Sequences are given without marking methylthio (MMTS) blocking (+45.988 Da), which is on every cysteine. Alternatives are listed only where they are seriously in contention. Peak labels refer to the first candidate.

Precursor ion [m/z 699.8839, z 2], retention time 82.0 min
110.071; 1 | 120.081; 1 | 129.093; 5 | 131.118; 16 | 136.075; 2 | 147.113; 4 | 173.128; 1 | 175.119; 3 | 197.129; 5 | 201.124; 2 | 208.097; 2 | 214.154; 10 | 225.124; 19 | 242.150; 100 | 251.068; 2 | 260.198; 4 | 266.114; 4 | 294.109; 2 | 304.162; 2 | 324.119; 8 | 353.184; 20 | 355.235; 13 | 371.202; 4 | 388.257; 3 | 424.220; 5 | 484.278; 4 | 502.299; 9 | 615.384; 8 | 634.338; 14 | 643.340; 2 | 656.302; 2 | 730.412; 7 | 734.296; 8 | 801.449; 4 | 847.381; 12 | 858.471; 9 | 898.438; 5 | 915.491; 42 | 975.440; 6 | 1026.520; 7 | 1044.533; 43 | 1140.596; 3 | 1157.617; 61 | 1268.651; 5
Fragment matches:
b2: 242.150
y11: 1157.617
y10: 1044.533
y9: 915.491
b2-NH3: 225.124
y12-H2O^2: 634.338
b3: 355.235
a2: 214.154
y4: 502.299
y8: 858.471
y5: 615.384
y10-H2O: 1026.520
y6: 730.412
y12-NH3: 1268.651
y7: 801.449
b4: 484.278
y1: 147.113
y2: 260.198
y3: 388.257
y11-NH3: 1140.596
y12^2: 643.340
Ranking:
1. IQIEGGADINQLK (confidence 0.99)
PTMs: none
Elemental formula: C60H103N17O21
Monoisotopic mass: 1397.7514 Da
Matched intensity: 76%
Bond coverage: 12 of 12
Protein match: LIM zinc-binding domain-containing protein (HPBE_LOCUS10157, A0A3P8C6V2)
Protein positions: 26-38
Stretches of unproven order: none

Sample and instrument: Sample: Heligmosomoides polygyrus bakeri. The study compares the excretory-secretory proteins of Heligmosomoides polygyrus bakeri fourth-stage larvae, males and females, that developed in mice with dextran sulphate sodium-induced colitis or in untreated control mice. Larvae were collected six days after infection, cultured by sex, and their secreted proteins identified by LC-MS/MS. Conditions of this sample: material: excretory-secretory products; time: L4 stage (6 days post infection). Protein cleavage by trypsin. Recorded on LTQ Orbitrap Elite.